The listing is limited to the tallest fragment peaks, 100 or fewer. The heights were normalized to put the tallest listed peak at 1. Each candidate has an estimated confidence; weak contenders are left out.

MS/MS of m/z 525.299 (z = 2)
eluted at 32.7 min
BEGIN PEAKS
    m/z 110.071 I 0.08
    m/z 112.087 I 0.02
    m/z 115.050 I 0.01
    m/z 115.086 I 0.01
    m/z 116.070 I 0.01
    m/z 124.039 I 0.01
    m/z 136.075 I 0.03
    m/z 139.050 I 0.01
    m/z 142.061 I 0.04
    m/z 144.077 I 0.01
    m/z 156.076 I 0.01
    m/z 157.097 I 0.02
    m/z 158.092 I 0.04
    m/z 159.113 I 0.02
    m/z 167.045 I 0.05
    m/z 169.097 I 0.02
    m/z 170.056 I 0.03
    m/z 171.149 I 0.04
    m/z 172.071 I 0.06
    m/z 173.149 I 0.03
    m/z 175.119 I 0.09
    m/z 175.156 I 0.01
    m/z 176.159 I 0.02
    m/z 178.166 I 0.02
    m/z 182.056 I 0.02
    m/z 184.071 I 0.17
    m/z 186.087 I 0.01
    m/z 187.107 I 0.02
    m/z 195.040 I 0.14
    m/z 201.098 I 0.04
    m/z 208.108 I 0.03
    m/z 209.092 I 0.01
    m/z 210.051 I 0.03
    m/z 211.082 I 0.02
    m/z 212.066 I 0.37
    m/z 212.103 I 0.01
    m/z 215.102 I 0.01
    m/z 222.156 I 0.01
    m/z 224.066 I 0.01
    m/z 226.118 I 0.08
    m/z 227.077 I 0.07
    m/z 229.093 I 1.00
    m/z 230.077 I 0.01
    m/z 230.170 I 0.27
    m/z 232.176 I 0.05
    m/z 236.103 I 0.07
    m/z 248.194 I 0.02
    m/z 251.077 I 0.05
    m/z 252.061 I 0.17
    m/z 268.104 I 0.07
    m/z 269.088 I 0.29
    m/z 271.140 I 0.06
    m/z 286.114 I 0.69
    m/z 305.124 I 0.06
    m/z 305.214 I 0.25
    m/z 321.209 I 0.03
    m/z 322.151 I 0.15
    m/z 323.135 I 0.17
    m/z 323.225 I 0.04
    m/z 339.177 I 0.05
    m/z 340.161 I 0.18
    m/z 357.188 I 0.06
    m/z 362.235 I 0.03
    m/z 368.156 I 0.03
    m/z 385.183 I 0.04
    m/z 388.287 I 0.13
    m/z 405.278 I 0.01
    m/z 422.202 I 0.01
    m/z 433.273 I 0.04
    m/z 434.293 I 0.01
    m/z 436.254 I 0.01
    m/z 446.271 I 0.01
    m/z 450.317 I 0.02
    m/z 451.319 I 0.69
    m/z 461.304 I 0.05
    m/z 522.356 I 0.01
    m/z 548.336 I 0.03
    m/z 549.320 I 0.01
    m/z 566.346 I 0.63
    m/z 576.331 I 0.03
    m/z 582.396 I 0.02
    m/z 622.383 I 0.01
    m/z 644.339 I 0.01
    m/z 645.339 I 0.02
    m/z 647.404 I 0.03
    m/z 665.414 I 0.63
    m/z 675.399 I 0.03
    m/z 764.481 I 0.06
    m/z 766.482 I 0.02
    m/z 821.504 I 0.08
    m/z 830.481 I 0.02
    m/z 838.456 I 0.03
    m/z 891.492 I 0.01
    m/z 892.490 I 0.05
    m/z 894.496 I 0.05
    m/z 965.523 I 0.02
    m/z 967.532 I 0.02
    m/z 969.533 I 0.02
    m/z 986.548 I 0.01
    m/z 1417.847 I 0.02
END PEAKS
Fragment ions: 144.077 int. NG-CO, 157.097 int. GV, 172.071 int. NG, 187.107 int. VD-CO, 201.098 a2, 211.082 b2-H2O, 212.066 b2-NH3, 215.102 int. VD, 229.093 b2, 268.104 b3-H2O, 269.088 b3-NH3, 271.140 int. NGV, 286.114 b3, 305.214 intact tag, 357.188 a4, 368.156 b4-NH3, 385.183 b4, 434.293 y1-NH3, 451.319 y1, 548.336 y2-H2O, 549.320 y2-NH3, 566.346 y2, 647.404 y3-H2O, 665.414 y3, 764.481 y4, 821.504 y5
Suggested sequence: NNGVVDK[TMTpro] (confidence 99%)
Mods: a TMTpro tag on K7
Elemental formula: C38[13C]7H77N11[15N]2O15
Theoretical neutral mass: 1048.5838 Da
Explained intensity: 62%
Source protein: Bifunctional purine biosynthesis protein ATIC (Atic, Q9CWJ9)
Residues: 391-397

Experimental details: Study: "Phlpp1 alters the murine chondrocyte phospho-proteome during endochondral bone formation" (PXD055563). The material is from Mus musculus. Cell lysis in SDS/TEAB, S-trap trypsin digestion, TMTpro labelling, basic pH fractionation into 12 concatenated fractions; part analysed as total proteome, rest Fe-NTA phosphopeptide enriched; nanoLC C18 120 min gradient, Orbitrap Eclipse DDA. Experimental condition: material: chondrocytes; extract: total protein (unenriched); fraction: 01. Proteolytic enzyme: trypsin.